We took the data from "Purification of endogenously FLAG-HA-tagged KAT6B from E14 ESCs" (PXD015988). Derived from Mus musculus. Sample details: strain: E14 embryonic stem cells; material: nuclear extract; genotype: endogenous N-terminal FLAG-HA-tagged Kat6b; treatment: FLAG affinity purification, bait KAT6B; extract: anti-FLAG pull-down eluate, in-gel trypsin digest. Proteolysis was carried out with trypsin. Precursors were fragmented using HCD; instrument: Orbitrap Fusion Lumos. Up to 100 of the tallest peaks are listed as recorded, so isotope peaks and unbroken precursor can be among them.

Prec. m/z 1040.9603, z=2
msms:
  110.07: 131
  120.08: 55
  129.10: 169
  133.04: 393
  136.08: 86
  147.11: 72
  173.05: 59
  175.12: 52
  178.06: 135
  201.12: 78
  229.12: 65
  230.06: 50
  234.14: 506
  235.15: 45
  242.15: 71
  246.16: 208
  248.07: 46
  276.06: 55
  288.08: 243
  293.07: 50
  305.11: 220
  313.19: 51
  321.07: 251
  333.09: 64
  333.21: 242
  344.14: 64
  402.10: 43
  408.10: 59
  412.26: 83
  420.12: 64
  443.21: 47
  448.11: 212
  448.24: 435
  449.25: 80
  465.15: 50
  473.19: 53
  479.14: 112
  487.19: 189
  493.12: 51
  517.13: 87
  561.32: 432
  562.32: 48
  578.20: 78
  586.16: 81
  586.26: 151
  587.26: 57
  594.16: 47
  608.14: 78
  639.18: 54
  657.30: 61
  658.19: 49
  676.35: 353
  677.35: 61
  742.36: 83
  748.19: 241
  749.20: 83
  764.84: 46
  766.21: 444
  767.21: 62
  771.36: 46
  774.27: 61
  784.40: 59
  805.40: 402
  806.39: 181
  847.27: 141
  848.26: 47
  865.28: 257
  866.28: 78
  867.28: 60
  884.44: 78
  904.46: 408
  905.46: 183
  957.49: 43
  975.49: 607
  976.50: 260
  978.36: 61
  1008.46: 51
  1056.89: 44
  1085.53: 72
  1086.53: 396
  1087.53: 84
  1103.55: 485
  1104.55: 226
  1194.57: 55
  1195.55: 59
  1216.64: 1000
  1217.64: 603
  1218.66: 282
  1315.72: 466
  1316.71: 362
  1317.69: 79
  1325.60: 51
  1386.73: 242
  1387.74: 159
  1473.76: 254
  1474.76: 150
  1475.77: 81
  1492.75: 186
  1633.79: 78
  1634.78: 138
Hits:
#1 DGDC[Carbamidomethyl]C[Carbamidomethyl]SAVIQAVEDLDVSK (99%)
Molecular formula: C83H137N23O35S2 | Precursor error: -1.4 ppm | Cleavages seen: 17 of 18 | Protein match: Small subunit processome component 20 homolog (Utp20, Q5XG71) | Measured neutral mass: 2079.906 Da | Stretches of unproven order: D1-G2
Peak labels:
y1-18: 129.10
Imm-C(cam): 133.04
y1: 147.11
b2: 173.05
int VE-28: 201.12
int VE: 229.12
int C[Carbamidomethyl]S-18: 230.06
y2: 234.14
y2 iso1: 235.15
int IQ: 242.15
int C[Carbamidomethyl]S: 248.07
int DC[Carbamidomethyl]: 276.06
b3: 288.08
int C[Carbamidomethyl]C[Carbamidomethyl]-28: 293.07
int IQA: 313.19
int C[Carbamidomethyl]C[Carbamidomethyl]: 321.07
int GDC[Carbamidomethyl]: 333.09
y3: 333.21
int VED: 344.14
int C[Carbamidomethyl]C[Carbamidomethyl]S: 408.10
int AVIQ: 412.26
a4: 420.12
int DLDV: 443.21
b4: 448.11
y4: 448.24
y4 iso1: 449.25
int EDLD: 473.19
int C[Carbamidomethyl]C[Carbamidomethyl]SA: 479.14
y5: 561.32
y5 iso1: 562.32
b5: 608.14
y6: 676.35
y6 iso1: 677.35
b7-18: 748.19
b7-18 iso1: 749.20
b7: 766.21
b7 iso1: 767.21
y7: 805.40
b8-18: 847.27
b8-18 iso1: 848.26
b8: 865.28
y8: 904.46
y8 iso1: 905.46
y9-18: 957.49
y9: 975.49
y9 iso1: 976.50
b9: 978.36
y10-18: 1085.53
y10-17: 1086.53
y10-17 iso1: 1087.53
y10: 1103.55
y11: 1216.64
y11 iso1: 1217.64
y11 iso2: 1218.66
y12: 1315.72
y12 iso1: 1316.71
y13: 1386.73
y13 iso1: 1387.74
y14: 1473.76
y14 iso1: 1474.76
y14 iso2: 1475.77
y15: 1633.79
y15 iso1: 1634.78